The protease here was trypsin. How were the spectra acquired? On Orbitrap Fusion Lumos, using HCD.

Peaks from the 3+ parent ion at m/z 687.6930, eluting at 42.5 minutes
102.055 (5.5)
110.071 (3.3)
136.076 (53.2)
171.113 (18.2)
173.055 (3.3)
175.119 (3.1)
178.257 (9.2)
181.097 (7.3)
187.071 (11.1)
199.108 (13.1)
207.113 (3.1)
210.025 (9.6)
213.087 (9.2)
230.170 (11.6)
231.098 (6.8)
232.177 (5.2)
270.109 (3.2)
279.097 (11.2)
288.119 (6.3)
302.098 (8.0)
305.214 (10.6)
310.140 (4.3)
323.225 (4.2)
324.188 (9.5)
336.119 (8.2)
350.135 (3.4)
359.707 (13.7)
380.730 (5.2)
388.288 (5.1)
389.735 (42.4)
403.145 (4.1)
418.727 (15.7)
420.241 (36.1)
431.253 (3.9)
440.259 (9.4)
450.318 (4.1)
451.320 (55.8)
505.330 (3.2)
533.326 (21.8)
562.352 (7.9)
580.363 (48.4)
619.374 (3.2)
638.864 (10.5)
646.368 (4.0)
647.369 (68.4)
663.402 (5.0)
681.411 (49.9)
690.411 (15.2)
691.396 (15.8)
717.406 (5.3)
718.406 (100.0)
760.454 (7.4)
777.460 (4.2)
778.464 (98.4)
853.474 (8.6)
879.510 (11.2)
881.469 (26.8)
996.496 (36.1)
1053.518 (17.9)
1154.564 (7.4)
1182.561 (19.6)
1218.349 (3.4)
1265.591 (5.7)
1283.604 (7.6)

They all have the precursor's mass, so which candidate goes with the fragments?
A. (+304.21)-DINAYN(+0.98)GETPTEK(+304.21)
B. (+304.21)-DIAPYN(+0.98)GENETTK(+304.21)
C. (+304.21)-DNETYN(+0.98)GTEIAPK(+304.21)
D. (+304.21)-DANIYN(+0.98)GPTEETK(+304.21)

The answer is A.

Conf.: confident
Explained peaks: 102.055 -> immonium E | 136.076 -> immonium Y | 171.113 -> int. TP-CO | 173.055 -> int. N(+0.98)G | 181.097 -> int. TP-H2O | 187.071 -> int. GE | 199.108 -> int. TP | 213.087 -> int. ET-H2O | 231.098 -> int. ET | 270.109 -> int. GET-H2O | 279.097 -> int. YN(+0.98) | 288.119 -> int. GET | 302.098 -> int. N(+0.98)GE | 305.214 -> whole tag | 336.119 -> int. YN(+0.98)G | 350.135 -> int. AYN(+0.98) | 380.730 -> y4-H2O++ | 389.735 -> y4++ | 403.145 -> int. N(+0.98)GET | 420.241 -> b1 | 431.253 -> y5-H2O++ | 440.259 -> y5++ | 451.320 -> y1 | 505.330 -> a2 | 533.326 -> b2 | 562.352 -> y2-H2O | 580.363 -> y2 | 619.374 -> a3 | 647.369 -> b3 | 663.402 -> y3-H2O | 681.411 -> y3 | 690.411 -> a4 | 718.406 -> b4 | 760.454 -> y4-H2O | 778.464 -> y4 | 853.474 -> a5 | 879.510 -> y5 | 881.469 -> b5 | 996.496 -> b6 | 1053.518 -> b7 | 1154.564 -> a8 | 1182.561 -> b8 | 1265.591 -> b9-H2O | 1283.604 -> b9